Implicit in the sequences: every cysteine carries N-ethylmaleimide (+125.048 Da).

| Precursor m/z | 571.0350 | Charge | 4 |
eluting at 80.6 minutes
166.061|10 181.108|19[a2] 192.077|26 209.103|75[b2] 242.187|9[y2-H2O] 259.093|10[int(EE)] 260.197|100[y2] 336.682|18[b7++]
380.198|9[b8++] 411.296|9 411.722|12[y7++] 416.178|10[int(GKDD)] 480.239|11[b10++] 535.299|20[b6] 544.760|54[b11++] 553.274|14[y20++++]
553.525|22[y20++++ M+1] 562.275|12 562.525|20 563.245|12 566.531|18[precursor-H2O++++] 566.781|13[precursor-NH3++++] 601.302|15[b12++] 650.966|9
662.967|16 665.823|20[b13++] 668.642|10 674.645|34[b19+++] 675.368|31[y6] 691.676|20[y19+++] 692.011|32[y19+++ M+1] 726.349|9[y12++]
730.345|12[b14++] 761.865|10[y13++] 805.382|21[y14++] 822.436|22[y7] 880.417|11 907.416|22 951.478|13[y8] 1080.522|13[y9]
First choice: AHGIGVHSAEEIEEFGKDDLK
ID confidence: very strong
Chemical formula: C99H153N27O35; Calculated monoisotopic mass: 2280.1022 Da; Bonds covered: 13 of 20; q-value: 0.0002

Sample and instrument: The specimen is from Drosophila melanogaster. Peptides were produced with trypsin as the protease. Acquired on Q Exactive Plus with HCD.